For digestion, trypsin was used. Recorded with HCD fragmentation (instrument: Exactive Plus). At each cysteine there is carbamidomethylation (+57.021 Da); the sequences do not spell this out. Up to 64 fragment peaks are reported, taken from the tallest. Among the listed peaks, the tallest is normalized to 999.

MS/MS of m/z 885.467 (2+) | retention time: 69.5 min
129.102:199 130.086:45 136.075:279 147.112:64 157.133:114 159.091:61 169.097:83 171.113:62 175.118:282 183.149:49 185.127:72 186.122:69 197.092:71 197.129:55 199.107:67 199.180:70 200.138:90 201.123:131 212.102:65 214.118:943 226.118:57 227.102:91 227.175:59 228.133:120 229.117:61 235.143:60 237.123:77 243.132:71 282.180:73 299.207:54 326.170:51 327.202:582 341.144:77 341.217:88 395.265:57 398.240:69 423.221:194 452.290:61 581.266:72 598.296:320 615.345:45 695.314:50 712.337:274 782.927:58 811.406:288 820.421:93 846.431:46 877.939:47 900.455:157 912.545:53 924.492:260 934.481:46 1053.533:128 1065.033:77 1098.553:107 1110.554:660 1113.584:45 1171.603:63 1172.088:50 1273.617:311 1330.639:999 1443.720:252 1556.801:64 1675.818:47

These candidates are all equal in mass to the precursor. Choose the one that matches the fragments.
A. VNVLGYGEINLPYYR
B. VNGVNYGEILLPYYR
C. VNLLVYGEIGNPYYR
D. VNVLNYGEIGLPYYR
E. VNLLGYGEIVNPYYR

VNLLGYGEIVNPYYR, labeled E.

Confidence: confident, 99%
Peaks accounted for: 136.08 is imm Y, 171.11 is int LG, 175.12 is y1, 186.12 is a2, 197.09 is b2-17, 199.18 is int LL-28, 200.14 is int NL-28, 212.10 is int NP, 214.12 is b2, 227.18 is int LL, 228.13 is int NL, 243.13 is int EI, 299.21 is a3, 327.20 is b3, 341.22 is int NLL, 398.24 is int NLLG, 581.27 is y4-17, 598.30 is y4, 695.31 is y5-17, 712.34 is y5, 811.41 is y6, 846.43 is b8, 924.49 is y7, 1053.53 is y8, 1110.55 is y9, 1273.62 is y10, 1330.64 is y11, 1443.72 is y12, 1556.80 is y13